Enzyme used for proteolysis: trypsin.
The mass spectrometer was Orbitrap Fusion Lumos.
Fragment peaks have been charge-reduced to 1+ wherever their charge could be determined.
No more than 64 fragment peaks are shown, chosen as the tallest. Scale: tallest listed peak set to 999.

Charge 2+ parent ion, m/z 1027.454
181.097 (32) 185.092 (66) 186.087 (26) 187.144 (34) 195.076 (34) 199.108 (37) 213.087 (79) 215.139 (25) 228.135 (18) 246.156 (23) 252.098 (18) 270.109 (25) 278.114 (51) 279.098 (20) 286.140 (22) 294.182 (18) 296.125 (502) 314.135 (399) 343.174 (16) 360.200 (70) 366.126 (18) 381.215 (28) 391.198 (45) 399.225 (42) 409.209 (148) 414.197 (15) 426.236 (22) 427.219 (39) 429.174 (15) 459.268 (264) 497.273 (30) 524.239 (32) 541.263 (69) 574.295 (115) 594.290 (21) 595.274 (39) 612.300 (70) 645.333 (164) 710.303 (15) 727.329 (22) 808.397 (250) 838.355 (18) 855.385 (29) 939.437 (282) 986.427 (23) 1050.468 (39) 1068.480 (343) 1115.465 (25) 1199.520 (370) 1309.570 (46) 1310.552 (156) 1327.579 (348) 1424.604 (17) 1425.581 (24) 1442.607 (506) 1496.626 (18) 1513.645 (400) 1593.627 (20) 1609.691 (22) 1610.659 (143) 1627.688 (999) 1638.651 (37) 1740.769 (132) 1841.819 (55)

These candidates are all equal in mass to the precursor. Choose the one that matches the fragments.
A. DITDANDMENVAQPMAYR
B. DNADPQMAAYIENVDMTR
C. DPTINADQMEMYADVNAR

Choice C, DPTINADQMEMYADVNAR.

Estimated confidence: 99%
Fragment assignments: 181.097 is int PT-H2O, 185.092 is a2, 186.087 is int NA, 187.144 is int TI-CO, 195.076 is b2-H2O, 199.108 is int PT, 213.087 is b2, 215.139 is int TI, 228.135 is int IN, 246.156 is y2, 286.140 is a3, 296.125 is b3-H2O, 314.135 is b3, 343.174 is y3-NH3, 360.200 is y3, 399.225 is a4, 409.209 is b4-H2O, 414.197 is int INAD, 426.236 is int PTIN, 427.219 is b4, 429.174 is int NADQ, 459.268 is y4, 497.273 is int PTINA, 524.239 is b5-NH3, 541.263 is b5, 574.295 is y5, 594.290 is b6-H2O, 595.274 is b6-NH3, 612.300 is b6, 645.333 is y6, 710.303 is b7-NH3, 727.329 is b7, 808.397 is y7, 838.355 is b8-NH3, 855.385 is b8, 939.437 is y8, 986.427 is b9, 1050.468 is y9-H2O, 1068.480 is y9, 1115.465 is b10, 1199.520 is y10, 1309.570 is y11-H2O, 1310.552 is y11-NH3, 1327.579 is y11, 1424.604 is y12-H2O, 1425.581 is y12-NH3, 1442.607 is y12, 1496.626 is y13-NH3, 1513.645 is y13, 1610.659 is y14-NH3, 1627.688 is y14, 1740.769 is y15, 1841.819 is y16